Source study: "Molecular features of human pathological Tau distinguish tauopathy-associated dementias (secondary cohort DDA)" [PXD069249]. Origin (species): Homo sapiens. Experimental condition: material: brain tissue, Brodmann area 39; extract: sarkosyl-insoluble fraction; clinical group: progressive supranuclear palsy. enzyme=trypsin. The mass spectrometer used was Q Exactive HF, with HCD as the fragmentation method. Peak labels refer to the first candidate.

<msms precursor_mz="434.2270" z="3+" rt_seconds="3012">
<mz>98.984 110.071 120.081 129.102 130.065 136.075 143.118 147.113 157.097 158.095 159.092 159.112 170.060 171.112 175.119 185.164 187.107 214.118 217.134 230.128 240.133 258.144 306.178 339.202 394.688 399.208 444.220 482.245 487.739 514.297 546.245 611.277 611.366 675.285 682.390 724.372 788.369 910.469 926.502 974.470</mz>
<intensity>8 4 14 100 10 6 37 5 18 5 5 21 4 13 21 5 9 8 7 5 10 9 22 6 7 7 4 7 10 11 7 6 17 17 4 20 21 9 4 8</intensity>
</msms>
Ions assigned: y1 +R 175.119, y3 +SH 399.208, y4 +M[Oxidation] 546.245, y5 +E 675.285, y6 +L 788.369, y6^2 394.688, y7^2 +V 444.220, y8 +S 974.470, y8^2 487.739, b2 +GV 157.097, b3 +G 214.118, y4-CH4SO 482.245, y6-CH4SO 724.372, y8-CH4SO 910.469, a2 129.102, int(GI-CO) 143.118, int(SV-CO) 159.112, int(GI) 171.112, int(SV) 187.107, int(GIS-H2O) 240.133, int(GIS) 258.144, imm H 110.071
ID: GVGISVLEM[Oxidation]SHR
ID confidence: very high, 99%
Alternatives: none
Chemical formula: C54H93N17O18S; Calculated mass: 1299.6605 Da; Precursor mass error: -1.0 ppm; From protein: Phosphoserine aminotransferase (PSAT1, Q9Y617); Protein's organism: Homo sapiens; Measured neutral mass: 1299.659 Da; Order not fixed by the main ion series: G1-V2, S10-H11